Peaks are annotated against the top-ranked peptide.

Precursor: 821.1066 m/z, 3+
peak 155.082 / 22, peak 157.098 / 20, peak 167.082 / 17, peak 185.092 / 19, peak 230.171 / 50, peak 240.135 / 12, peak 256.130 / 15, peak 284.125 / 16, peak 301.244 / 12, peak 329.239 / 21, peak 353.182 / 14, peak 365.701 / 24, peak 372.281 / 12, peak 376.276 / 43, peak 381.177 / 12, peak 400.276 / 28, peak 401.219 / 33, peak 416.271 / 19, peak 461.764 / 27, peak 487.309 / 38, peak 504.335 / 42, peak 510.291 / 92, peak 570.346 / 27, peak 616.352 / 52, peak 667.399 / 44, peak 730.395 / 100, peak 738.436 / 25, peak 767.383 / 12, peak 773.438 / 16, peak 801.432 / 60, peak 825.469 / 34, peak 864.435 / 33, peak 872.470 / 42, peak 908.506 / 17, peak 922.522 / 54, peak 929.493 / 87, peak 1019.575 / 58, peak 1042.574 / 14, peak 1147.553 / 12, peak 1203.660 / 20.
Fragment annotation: 376.276: y1+, 504.335: y2+, 667.399: y3+, 738.436: y4+, 825.469: y5+, 922.522: y6+, 461.764: y6++, 1019.575: y7+, 510.291: y7++, 1203.660: y9+, 329.239: b1+, 416.271: b2+, 487.309: b3+, 616.352: b4+, 730.395: b5+, 801.432: b6+, 872.470: b7+, 929.493: b8+, 1042.574: b9+, 301.244: a1+, 773.438: a6+, 157.098: PS-CO internal, 167.082: PS-H2O internal, 185.092: PS internal, 256.130: PSA internal, 353.182: PPSA internal, 230.171: intact tag
Shortlist:
  (tmt)-VSAENAAGLSEPSPPSAYQK(tmt) (confident)
Mods: a TMT 6/10/11-plex tag on the N-terminus and a TMT 6/10/11-plex tag on K20
Chemical formula: C102[13C]8H175N25[15N]2O36
Calculated monoisotopic mass: 2460.2902 Da
Precursor mass error: +3.1 ppm
Share of listed intensity explained: 80%
Bonds covered: 17 of 19
Protein's organism: Mus musculus
Measured neutral mass: 2460.298 Da
Residues whose order the peaks leave open: S10-E11, P12-S13

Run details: Sample organism: Mus musculus. Conditions of this sample: material: skeletal muscle. The proteins had been digested by trypsin. Recorded on Q Exactive HF.